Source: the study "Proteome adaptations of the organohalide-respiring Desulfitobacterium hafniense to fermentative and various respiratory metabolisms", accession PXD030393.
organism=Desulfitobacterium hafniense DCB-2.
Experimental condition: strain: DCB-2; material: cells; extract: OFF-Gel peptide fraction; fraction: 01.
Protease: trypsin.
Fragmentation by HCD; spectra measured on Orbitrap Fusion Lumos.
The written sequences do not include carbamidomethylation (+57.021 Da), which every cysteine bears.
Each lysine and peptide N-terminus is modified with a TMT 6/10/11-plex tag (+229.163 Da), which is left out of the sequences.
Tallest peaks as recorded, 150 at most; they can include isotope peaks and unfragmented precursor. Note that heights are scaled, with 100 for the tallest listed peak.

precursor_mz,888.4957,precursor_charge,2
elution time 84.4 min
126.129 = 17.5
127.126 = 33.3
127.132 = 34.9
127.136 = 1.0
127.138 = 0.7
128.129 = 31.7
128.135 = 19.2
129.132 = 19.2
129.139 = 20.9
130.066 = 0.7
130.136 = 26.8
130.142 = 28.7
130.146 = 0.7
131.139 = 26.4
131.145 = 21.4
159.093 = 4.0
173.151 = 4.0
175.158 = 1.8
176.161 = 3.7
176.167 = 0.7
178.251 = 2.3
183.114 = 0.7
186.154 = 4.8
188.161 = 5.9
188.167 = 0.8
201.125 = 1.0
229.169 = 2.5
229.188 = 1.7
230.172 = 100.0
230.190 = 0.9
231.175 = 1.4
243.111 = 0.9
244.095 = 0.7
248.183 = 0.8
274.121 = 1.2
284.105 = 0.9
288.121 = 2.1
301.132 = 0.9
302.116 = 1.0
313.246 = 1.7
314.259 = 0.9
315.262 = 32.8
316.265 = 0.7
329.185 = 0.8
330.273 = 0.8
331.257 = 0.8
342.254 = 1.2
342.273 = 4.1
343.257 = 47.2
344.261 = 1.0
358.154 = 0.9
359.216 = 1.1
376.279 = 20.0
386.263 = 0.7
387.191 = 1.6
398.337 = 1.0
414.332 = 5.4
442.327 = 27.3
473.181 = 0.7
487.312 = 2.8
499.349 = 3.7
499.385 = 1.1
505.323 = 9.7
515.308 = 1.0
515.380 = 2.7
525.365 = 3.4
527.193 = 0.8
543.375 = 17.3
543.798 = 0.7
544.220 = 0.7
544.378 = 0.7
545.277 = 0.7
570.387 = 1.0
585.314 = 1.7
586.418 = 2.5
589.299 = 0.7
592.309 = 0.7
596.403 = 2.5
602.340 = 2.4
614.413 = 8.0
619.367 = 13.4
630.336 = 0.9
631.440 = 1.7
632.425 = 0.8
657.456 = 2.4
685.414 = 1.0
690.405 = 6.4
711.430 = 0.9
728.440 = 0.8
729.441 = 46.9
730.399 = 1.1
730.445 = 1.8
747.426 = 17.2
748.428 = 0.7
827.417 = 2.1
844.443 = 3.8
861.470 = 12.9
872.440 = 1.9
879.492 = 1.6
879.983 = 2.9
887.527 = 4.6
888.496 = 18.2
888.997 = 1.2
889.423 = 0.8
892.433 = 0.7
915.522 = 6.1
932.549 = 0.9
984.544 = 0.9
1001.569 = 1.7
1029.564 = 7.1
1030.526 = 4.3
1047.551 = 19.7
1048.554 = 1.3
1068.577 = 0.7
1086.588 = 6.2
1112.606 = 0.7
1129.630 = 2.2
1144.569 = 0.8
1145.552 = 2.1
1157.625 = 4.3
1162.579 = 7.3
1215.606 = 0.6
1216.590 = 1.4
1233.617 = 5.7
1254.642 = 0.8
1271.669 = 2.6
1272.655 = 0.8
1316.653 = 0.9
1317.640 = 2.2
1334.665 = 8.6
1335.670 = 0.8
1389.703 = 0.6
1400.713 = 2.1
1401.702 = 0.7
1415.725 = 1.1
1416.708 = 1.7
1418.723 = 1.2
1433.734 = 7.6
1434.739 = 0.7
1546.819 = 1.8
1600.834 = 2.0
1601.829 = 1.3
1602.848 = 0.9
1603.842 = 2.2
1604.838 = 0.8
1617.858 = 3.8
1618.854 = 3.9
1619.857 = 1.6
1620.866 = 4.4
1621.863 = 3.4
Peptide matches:
* IVTADWNGANEK (99%)
PTMs: only the fixed ones; Formula: C73[13C]8H128N18[15N]2O24; Mass error: +8.4 ppm; Explained intensity: 89%; Protein: Major membrane immunogen, membrane-anchored lipoprotein (Dhaf_1503, B8FP30); Protein positions: 72-83; Protein's organism: Desulfitobacterium hafniense; Precursor neutral mass: 1774.977 Da; Order not shown by the fragments: none
Assigned peaks:
230.172	whole tag
343.257	b_1
729.441	b_5
127.132	reporter ion
127.126	reporter ion
315.262	a_1
128.129	reporter ion
130.142	reporter ion
442.327	b_2
130.136	reporter ion
131.139	reporter ion
131.145	reporter ion
129.139	reporter ion
376.279	y_1
1047.551	y_7
129.132	reporter ion
128.135	reporter ion
888.496	precursor(2+)
126.129	reporter ion
543.375	b_3
747.426	y_5
619.367	y_3
861.470	y_6
505.323	y_2
1334.665	y_10
614.413	b_4
1433.734	y_11
1162.579	y_8
1029.564	b_7
690.405	y_4
1086.588	b_8
915.522	b_6
1233.617	y_9
414.332	a_2
887.527	a_6
1030.526	y_7-NH3
1157.625	b_9
159.093	imm. W
844.443	y_6-NH3
525.365	b_3-H2O
879.983	precursor-NH3(2+)
487.312	y_2-H2O
515.380	a_3
1271.669	b_10
586.418	a_4
596.403	b_4-H2O
602.340	y_3-NH3
1317.640	y_10-NH3
1129.630	a_9
1145.552	y_8-NH3
288.121	int(TAD)
1400.713	b_11
730.445	b_5+i
1416.708	y_11-NH3
1001.569	a_7
387.191	int(VTAD)
879.492	precursor-H2O(2+)
231.175	whole tag+i
1216.590	y_9-NH3
1048.554	y_7+i
888.997	precursor(2+)+i
274.121	int(DW-CO)
730.399	y_5-NH3
1415.725	y_11-H2O
302.116	int(DW)
344.261	b_1+i
201.125	int(VT)
127.136	reporter ion
1316.653	y_10-H2O
711.430	b_5-H2O
358.154	int(WNG)
301.132	int(WN)
243.111	int(NGA)
1144.569	y_8-H2O
1254.642	b_10-NH3
1335.670	y_10+i
183.114	int(VT-H2O)
748.428	y_5+i
316.265	a_1+i
544.378	b_3+i
1434.739	y_11+i
473.181	int(DWNG)
130.146	reporter ion
244.095	int(NE)
1068.577	b_8-H2O
127.138	reporter ion
1215.606	y_9-H2O